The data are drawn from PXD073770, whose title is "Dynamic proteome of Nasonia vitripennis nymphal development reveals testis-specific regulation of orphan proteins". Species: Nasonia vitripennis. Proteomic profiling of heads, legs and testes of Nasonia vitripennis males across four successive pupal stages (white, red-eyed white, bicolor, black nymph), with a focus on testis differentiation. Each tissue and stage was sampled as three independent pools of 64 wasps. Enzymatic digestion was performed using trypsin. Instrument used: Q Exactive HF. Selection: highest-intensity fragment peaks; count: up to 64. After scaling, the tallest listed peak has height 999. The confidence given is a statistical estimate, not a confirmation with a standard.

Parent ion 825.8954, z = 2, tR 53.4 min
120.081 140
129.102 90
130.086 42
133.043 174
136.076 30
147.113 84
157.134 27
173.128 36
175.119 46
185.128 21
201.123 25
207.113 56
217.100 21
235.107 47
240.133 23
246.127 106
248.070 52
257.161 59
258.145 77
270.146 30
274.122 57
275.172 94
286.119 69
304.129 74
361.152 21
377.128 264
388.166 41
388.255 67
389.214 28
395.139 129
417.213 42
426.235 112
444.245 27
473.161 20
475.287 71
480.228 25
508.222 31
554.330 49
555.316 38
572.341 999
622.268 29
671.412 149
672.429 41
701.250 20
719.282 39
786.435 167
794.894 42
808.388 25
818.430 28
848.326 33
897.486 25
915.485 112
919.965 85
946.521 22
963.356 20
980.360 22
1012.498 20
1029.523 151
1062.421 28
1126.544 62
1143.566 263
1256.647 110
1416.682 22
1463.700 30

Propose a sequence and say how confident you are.
FSC(cam)LNNEDVPSLQK (very strong, 99%)

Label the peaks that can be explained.
y5 572.341
b3-18 377.128
y10 1143.566
C(cam) immonium 133.043
y7 786.435
y9 1029.523
y6 671.412
F immonium 120.081
b3 395.139
y8 915.485
int. PSLQ 426.235
y11 1256.647
int. C(cam)L-28 246.127
y2 275.172
y1-18 129.102
y1 147.113
y2-17 258.145
y4 475.287
y3 388.255
y10-17 1126.544
y2-18 257.161
int. C(cam)L 274.122
a2 207.113
int. SC(cam) 248.070
y5-18 554.330
b2 235.107
y1-17 130.086
int. C(cam)LN 388.166
b6-17 719.282
y5-17 555.316
int. SL-28 173.128
b7-17 848.326
b4 508.222
b5 622.268
b9-17 1062.421
a4 480.228
int. SL 201.123
y12 1416.682
b2-18 217.100
int. SC(cam)L 361.152
b8-17 963.356
int. NNED 473.161
y9-17 1012.498

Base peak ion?
Peak m/z 572.341 -> y5: the last 5 residues (PSLQK), charge 1+.